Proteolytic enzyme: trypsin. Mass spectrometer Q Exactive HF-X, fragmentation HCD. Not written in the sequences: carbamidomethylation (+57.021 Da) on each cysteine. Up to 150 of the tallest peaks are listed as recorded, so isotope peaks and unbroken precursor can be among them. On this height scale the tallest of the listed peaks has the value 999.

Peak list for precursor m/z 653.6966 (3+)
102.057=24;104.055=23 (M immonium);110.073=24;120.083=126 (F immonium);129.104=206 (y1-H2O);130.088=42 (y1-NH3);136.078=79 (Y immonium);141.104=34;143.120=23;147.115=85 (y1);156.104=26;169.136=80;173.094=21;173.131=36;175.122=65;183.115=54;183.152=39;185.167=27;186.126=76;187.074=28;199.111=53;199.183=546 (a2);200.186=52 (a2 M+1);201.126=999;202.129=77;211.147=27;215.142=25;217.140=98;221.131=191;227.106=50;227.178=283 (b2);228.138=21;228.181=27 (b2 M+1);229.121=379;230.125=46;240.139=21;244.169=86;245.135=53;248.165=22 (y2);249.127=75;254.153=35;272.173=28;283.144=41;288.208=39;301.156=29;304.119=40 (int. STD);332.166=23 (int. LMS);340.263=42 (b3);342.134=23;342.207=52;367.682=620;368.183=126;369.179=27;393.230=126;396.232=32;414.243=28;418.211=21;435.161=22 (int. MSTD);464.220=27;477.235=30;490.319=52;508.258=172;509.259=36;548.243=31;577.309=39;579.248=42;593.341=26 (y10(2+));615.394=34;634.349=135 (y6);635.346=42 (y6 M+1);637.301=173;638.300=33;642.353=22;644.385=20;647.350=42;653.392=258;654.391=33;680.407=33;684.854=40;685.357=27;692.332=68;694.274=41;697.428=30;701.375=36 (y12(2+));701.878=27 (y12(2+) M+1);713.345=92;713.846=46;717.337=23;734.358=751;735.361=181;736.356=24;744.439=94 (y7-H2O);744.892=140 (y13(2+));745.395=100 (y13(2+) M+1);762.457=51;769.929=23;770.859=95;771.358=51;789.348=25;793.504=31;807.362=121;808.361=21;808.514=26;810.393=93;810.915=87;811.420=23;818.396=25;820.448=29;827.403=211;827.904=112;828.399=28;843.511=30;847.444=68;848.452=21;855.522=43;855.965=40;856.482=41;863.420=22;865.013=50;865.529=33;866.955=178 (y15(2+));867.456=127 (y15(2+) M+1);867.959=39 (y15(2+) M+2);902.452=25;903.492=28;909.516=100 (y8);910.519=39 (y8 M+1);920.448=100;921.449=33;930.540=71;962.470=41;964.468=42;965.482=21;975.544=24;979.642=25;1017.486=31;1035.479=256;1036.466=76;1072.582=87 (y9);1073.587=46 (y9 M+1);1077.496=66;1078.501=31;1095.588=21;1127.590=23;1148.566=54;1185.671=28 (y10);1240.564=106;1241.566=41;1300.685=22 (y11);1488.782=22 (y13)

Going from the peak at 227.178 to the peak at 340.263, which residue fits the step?
Delta = 113.085; match: leucine or isoleucine (L/I) (residue mass 113.084).

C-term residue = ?
Lysine (K).

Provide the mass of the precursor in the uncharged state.
From (m/z − 1.00728) × 3 we get 1958.068 Da.

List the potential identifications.
LILMSTDLYFKPTTSTK
Certainty: 0.99

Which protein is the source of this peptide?
Uncharacterized protein (RAK27_05100, A0AAW9JTT9, Carnobacterium maltaromaticum), residues 122 to 138.

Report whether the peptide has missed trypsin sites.
Missed cleavages: none.

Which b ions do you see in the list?
b2 and b3.

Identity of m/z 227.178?
The peak at m/z 227.178 is b2: the first 2 residues (LI), charge 1+.